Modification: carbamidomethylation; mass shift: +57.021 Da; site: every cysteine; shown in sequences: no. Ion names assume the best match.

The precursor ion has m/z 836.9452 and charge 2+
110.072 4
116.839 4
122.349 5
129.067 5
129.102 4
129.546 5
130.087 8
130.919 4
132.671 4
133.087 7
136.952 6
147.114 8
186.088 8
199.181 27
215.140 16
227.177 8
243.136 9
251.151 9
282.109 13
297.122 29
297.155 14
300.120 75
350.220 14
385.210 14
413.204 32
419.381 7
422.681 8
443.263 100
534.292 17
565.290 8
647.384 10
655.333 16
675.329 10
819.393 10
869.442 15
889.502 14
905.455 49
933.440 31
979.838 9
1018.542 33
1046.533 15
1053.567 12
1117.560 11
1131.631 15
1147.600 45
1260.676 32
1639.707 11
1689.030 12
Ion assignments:
129.102  y1-H2O+
130.087  y1-NH3+
147.114  y1+
282.109  b3-H2O+
300.120  b3+
385.210  a4+
413.204  b4+
443.263  KINS internal
534.292  y5+
565.290  y10-H2O++
647.384  y6+
655.333  b6+
889.502  y8+
1018.542  y9+
1147.600  y10+
1260.676  y11+
Candidates: {"PSDLLEENKINSSVK": "secure"}
Modified residues: none | Calculated monoisotopic mass: 1671.8679 Da | Backbone bonds with an ion: 8 of 14 | From protein: RalBP1-associated Eps domain-containing protein 1 (REPS1, Q96D71) | Residues: 488-502 | Species: Homo sapiens | Measured neutral mass: 1671.876 Da | Order not shown by the fragments: P1-D3, N8-K9, N11-V14

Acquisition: The biological material was derived from Homo sapiens. Protease: trypsin. Precursor fragmentation: HCD.